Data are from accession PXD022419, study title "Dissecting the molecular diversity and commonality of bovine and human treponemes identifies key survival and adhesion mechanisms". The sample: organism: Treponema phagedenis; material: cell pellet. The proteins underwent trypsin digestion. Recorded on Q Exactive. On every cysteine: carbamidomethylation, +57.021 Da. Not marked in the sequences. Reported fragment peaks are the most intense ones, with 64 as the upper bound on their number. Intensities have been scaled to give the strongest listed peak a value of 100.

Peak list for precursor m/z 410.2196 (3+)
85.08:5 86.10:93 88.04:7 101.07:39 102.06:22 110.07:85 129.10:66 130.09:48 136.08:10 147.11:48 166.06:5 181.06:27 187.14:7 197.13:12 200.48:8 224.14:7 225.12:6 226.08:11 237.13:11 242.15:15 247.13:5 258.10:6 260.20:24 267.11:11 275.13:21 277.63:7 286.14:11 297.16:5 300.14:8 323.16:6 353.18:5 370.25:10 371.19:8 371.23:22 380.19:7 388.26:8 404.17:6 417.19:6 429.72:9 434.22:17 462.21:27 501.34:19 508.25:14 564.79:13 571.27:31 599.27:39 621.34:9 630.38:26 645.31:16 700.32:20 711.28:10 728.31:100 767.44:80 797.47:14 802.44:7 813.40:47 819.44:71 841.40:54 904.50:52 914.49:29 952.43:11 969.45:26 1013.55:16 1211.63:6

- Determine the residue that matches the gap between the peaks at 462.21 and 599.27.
  gap=137.06; residue=histidine (H); residue mass=137.06

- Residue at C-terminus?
  Lysine (K).

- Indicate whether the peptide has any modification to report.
  Affirmative: cyclisation to pyroglutamate on the N-terminus.

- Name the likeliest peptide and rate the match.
  [Gln->pyro-Glu]-QNVHHEIQLK [very high]

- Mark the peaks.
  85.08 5 none
86.10 93 Imm-L/I
88.04 7 none
101.07 39 Imm-Q
102.06 22 Imm-E
110.07 85 Imm-H
129.10 66 y1-H2O
130.09 48 y1-NH3
136.08 10 none
147.11 48 y1
166.06 5 none
181.06 27 none
187.14 7 none
197.13 12 none
200.48 8 none
224.14 7 none
225.12 6 none
226.08 11 b2
237.13 11 internal-VH
242.15 15 internal-IQ
247.13 5 internal-HH-CO
258.10 6 none
260.20 24 y2
267.11 11 internal-HE
275.13 21 internal-HH
277.63 7 none
286.14 11 none
297.16 5 a3
300.14 8 b5^2
323.16 6 none
353.18 5 internal-EIQ-H2O
370.25 10 y3-H2O
371.19 8 internal-EIQ
371.23 22 y3-NH3
380.19 7 internal-HEI
388.26 8 y3
404.17 6 internal-HHE
417.19 6 none
429.72 9 none
434.22 17 a4
462.21 27 b4
501.34 19 y4
508.25 14 internal-HEIQ
564.79 13 none
571.27 31 a5
599.27 39 b5
621.34 9 none
630.38 26 y5
645.31 16 none
700.32 20 a6
711.28 10 b6-NH3
728.31 100 b6
767.44 80 y6
797.47 14 none
802.44 7 none
813.40 47 a7
819.44 71 none
841.40 54 b7
904.50 52 y7
914.49 29 none
952.43 11 b8-NH3
969.45 26 b8
1013.55 16 none
1211.63 6 none

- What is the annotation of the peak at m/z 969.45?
  The signal at m/z 969.45 corresponds to b8, namely the first 8 residues (QNVHHEIQ), charge 1+.

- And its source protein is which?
  Alpha-glucosidase (FUT82_16540, A0AAE6M9L0, Treponema phagedenis), residues 318 to 327; the same sequence is also encoded elsewhere (other genes: 1).

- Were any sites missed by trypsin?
  Count: 0.

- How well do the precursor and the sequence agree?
  Since the calculated m/z is 410.2193, the error works out to +0.8 ppm.